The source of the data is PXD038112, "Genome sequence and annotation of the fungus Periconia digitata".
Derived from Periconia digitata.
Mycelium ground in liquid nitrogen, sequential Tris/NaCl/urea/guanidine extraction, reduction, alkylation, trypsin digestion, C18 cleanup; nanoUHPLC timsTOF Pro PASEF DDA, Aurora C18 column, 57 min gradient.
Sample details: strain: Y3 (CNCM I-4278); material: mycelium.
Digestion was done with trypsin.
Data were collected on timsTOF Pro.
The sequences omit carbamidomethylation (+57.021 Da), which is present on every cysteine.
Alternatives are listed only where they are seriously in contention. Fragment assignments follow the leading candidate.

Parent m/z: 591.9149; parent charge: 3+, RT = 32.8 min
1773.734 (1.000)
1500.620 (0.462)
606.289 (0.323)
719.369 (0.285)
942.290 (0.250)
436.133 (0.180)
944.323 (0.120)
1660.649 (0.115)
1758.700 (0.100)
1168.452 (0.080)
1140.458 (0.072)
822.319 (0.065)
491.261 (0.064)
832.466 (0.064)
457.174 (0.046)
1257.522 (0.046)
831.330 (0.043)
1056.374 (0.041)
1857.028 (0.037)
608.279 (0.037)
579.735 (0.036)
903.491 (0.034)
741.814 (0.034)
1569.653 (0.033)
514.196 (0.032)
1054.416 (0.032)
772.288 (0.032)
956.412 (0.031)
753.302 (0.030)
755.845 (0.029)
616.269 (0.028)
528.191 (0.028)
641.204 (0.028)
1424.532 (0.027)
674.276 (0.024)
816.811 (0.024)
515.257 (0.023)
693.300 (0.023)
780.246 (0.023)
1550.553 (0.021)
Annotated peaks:
mz,ion
491.261,y4
606.289,y5
719.369,y6
832.466,y7
903.491,y8
579.735,y10 2+
1257.522,y11
693.300,y12 2+
1500.620,y13
1660.649,y14
616.269,b5
942.290,b8
1168.452,b10
1054.416,y9-NH3
1140.458,y10-H2O
741.814,y13-H2O 2+
822.319,y14-NH3 2+
1773.734,precursor
Top hit: ICDQVSDAILDACLK with an iron(III) ion in place of three protons (+52.911 Da); the site is not settled
Chance of being right: 90%
Observed mass: 1772.723 Da